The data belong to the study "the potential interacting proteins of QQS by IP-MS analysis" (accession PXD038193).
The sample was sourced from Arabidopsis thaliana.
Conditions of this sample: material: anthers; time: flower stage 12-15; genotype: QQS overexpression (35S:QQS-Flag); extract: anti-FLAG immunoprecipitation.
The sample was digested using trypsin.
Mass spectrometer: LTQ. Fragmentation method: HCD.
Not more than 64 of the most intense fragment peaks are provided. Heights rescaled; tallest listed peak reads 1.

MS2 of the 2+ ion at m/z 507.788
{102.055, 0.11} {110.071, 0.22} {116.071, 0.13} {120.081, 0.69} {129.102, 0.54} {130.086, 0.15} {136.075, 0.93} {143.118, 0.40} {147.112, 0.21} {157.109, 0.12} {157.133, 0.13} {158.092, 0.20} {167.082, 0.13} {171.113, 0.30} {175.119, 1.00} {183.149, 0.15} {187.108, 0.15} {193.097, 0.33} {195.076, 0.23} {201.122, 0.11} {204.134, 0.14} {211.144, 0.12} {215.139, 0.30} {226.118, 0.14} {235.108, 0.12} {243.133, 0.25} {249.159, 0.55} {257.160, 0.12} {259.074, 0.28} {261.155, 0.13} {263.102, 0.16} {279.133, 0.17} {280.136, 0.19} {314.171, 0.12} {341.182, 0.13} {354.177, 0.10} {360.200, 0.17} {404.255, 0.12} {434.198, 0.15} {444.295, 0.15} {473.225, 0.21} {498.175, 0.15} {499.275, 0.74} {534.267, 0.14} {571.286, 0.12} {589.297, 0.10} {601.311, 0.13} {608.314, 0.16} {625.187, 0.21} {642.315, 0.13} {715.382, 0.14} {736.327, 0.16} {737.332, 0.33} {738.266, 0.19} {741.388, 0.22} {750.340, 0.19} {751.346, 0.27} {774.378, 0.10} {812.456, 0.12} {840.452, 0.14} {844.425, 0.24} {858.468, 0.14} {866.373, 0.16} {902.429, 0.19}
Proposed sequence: RGEVEAVVR (confident)
Modified residues: none
Chemical formula: C42H75N15O14
Monoisotopic mass: 1013.5618 Da
Backbone bonds with an ion: 5 of 8
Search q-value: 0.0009
Measured neutral mass: 1013.561 Da
Stretches of unproven order: G2-E5
Marked peaks:
ion	m/z
imm(E)	102.055
y1-H2O	157.109
y1-NH3	158.092
y1	175.119
y2-NH3	257.160
y4	444.295
precursor-NH3++	499.275
b5	571.286
b6	642.315
b7	741.388
a8	812.456
b8	840.452
y8	858.468